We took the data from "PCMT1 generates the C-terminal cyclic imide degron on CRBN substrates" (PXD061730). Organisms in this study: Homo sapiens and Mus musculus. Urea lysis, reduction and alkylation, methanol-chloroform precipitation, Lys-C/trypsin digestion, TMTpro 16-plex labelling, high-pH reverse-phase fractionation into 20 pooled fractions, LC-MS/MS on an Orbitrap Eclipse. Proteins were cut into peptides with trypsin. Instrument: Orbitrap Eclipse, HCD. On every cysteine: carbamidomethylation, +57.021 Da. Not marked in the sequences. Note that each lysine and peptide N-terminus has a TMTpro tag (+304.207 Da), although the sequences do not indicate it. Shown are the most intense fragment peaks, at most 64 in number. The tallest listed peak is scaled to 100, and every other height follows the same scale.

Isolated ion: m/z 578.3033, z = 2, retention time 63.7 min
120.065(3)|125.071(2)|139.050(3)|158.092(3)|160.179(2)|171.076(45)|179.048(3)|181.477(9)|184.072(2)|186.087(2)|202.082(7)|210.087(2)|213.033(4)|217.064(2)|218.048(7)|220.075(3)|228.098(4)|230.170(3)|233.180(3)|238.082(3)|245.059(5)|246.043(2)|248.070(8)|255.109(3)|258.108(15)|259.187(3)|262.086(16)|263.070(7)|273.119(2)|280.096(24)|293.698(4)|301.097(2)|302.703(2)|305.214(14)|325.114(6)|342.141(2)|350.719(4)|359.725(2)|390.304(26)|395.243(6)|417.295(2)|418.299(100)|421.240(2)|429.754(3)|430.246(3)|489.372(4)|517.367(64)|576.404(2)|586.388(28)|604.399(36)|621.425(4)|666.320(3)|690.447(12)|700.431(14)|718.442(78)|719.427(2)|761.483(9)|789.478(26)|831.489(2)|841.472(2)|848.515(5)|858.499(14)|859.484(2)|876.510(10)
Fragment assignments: 120.07: y_1 +T, 280.10: y_2 +C, 418.30: b_1 +I, 517.37: b_2 +V, 604.40: b_3 +S, 718.44: b_4 +N, 789.48: b_5 +A, 876.51: b_6 +S, 262.09: y_2-H2O, 586.39: b_3-H2O, 700.43: b_4-H2O, 858.50: b_6-H2O, 859.48: b_6-NH3, 390.30: a_1, 489.37: a_2, 576.40: a_3, 690.45: a_4, 761.48: a_5, 848.52: a_6, 158.09: internal NA-CO, 184.07: internal SN-H2O, 186.09: internal NA, 202.08: internal SN, 220.08: internal SC-CO, 248.07: internal SC, 255.11: internal SNA-H2O, 273.12: internal SNA, 305.21: cleaved tag
Sequences that fit:
#1 IVSNASCT (99%)
Elemental formula: C41[13C]7H83N11[15N]2O17S | Precursor error: -0.5 ppm | Share of listed intensity explained: 75% | Bond coverage: 7 of 7 | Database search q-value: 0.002 | Precursor neutral mass: 1154.592 Da | Cleavage: one end was not made by the enzyme